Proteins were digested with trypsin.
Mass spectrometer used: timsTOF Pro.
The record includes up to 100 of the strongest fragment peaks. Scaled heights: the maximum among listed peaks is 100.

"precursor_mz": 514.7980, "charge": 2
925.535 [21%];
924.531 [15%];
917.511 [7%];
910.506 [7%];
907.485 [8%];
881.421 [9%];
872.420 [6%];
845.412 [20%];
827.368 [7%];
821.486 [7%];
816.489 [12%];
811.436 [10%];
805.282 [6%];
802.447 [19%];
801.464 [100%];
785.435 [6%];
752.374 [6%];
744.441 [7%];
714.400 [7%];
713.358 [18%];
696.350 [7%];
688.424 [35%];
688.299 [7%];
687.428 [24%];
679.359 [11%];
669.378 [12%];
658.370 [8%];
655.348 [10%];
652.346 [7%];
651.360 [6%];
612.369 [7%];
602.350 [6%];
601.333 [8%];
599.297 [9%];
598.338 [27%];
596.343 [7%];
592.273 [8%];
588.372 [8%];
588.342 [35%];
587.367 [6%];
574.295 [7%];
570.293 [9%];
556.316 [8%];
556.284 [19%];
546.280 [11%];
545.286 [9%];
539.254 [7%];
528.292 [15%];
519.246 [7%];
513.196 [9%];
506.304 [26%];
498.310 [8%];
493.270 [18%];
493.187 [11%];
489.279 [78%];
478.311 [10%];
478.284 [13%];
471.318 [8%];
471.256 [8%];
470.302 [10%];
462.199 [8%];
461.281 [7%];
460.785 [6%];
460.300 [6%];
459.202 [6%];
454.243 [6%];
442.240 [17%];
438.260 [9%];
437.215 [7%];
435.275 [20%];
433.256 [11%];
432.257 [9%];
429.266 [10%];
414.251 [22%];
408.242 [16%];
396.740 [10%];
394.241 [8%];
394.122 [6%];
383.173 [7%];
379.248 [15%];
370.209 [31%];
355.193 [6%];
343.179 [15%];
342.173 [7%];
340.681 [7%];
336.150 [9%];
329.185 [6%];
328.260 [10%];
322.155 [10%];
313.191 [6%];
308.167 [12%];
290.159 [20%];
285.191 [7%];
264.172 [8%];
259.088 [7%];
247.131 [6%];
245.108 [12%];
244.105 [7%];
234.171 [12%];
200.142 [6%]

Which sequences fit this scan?
1. NINVVGWVK [0.99]

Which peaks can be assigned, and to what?
200.142 (a2), 342.173 (b3), 370.209 (int. NVVG), 432.257 (y3), 442.240 (int. VVGW), 489.279 (y4), 588.342 (y5), 687.428 (y6), 801.464 (y7)

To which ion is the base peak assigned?
m/z: 801.464 | Ion: y7 | Description: the last 7 residues (NVVGWVK), charge 1+

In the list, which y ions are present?
y3, y4, y5, y6 and y7.